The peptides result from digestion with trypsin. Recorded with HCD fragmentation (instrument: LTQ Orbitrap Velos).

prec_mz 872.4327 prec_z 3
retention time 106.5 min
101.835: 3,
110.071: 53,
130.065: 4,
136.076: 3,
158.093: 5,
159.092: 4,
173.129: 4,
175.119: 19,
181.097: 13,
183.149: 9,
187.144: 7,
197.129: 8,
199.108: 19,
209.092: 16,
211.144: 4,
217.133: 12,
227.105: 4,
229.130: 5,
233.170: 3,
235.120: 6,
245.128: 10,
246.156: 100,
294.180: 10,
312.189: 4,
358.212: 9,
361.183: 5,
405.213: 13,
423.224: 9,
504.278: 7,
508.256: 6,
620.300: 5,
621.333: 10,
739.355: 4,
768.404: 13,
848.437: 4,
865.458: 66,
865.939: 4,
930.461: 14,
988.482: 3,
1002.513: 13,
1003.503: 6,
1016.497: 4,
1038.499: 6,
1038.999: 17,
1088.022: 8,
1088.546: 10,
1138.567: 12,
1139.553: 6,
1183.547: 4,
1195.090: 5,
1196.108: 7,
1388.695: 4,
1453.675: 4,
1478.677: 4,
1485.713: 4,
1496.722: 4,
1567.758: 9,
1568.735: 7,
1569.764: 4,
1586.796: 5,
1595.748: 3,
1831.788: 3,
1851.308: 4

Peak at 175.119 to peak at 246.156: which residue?
For a gap of 71.037, the match is alanine (A), with residue mass 71.037.

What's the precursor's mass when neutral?
The value is 2614.276 Da, the product of (m/z − 1.00728) and 3.

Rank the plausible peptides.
{"EPLTVTDEGREWTVHPFLFDAR": 0.99}

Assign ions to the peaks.
* 110.071 = H immonium
* 158.093 = y1-NH3+
* 159.092 = W immonium
* 175.119 = y1+
* 181.097 = y3++
* 183.149 = internal-PL-CO
* 199.108 = a2+
* 209.092 = b2-H2O+
* 211.144 = internal-PL
* 217.133 = internal-PF-CO
* 227.105 = b2+
* 229.130 = y2-NH3+
* 235.120 = internal-HP
* 245.128 = internal-PF
* 246.156 = y2+
* 312.189 = a3+
* 358.212 = internal-PFL
* 361.183 = y3+
* 423.224 = b4-H2O+
* 508.256 = y4+
* 621.333 = y5+
* 768.404 = y6+
* 848.437 = y7-NH3+
* 865.458 = y7+
* 865.939 = y14++
* 930.461 = y15++
* 1002.513 = y8+
* 1038.499 = y17++
* 1088.022 = y18++
* 1138.567 = y19++
* 1195.090 = y20++
* 1388.695 = y11+
* 1496.722 = b13-H2O+
* 1595.748 = b14-H2O+